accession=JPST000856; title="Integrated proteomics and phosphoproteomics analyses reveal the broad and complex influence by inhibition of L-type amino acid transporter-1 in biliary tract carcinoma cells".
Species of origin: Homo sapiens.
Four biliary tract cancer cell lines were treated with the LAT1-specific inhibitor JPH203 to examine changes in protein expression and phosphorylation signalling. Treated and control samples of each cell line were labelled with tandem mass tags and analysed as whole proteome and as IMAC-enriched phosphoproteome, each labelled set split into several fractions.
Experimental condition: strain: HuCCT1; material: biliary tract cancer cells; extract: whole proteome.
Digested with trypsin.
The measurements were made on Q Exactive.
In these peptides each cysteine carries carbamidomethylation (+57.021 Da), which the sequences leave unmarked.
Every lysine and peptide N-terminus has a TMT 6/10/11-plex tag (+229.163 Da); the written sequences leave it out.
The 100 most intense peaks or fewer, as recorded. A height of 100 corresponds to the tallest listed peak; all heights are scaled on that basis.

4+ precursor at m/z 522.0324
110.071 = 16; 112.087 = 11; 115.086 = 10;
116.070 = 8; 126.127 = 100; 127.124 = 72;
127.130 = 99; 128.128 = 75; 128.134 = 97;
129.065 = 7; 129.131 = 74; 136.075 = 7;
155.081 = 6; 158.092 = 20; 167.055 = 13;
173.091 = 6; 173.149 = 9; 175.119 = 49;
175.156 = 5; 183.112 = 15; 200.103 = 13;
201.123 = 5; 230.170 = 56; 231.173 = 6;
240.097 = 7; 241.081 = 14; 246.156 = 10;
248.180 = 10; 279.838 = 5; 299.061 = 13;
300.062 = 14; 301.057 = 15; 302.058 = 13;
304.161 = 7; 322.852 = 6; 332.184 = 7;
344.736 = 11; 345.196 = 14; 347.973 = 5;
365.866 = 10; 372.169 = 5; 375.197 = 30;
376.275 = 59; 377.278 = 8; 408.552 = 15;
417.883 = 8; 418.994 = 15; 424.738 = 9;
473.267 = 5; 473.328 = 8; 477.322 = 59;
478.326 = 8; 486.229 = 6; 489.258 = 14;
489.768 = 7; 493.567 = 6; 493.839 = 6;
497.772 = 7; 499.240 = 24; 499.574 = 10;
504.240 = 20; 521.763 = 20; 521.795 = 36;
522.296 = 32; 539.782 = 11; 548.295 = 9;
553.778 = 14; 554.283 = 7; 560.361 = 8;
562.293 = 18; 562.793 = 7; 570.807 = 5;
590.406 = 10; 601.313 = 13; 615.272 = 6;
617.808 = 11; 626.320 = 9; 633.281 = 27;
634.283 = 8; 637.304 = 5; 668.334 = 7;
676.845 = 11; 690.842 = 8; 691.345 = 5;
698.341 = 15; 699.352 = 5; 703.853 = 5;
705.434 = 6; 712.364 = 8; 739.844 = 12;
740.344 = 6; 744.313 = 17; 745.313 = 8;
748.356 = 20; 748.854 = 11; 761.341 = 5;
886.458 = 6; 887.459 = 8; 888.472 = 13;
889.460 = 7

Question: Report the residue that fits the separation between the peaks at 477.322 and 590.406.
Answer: The separation is 113.084, consistent with leucine or isoleucine (L/I) at residue mass 113.084.

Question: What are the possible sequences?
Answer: RGHREEEQEDLTK
Confidence: 0.99

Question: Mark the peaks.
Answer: 126.127 reporter, 127.130 reporter, 128.134 reporter, 128.128 reporter, 129.131 reporter, 127.124 reporter, 477.322 y(2)+, 376.275 y(1)+, 230.170 tag ion, 375.197 b(7)+++, 499.240 b(10)+++, 748.356 b(10)++, 562.293 b(7)++, 110.071 immonium H, 553.778 b(7)-NH3++, 489.258 b(6)-NH3++, 739.844 b(10)-NH3++, 748.854 b(10)++ M+1, 112.087 immonium R-NH3, 617.808 b(8)-NH3++, 246.156 b(4)+++, 590.406 y(3)+, 499.574 b(10)+++ M+1, 626.320 b(8)++, 424.738 b(5)-NH3++, 417.883 b(8)+++, 690.842 b(9)++, 478.326 y(2)+ M+1, 377.278 y(1)+ M+1, 562.793 b(7)++ M+1, 332.184 b(6)+++, 497.772 b(6)++, 554.283 b(7)-NH3++ M+1, 740.344 b(10)-NH3++ M+1, 231.173 tag ion M+1, 705.434 y(4)+, 691.345 b(9)++ M+1

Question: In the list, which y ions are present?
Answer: y1, y2, y3 and y4.

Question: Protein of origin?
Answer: SWI/SNF complex subunit SMARCC2 (SMARCC2, Q8TAQ2), residues 329 to 341.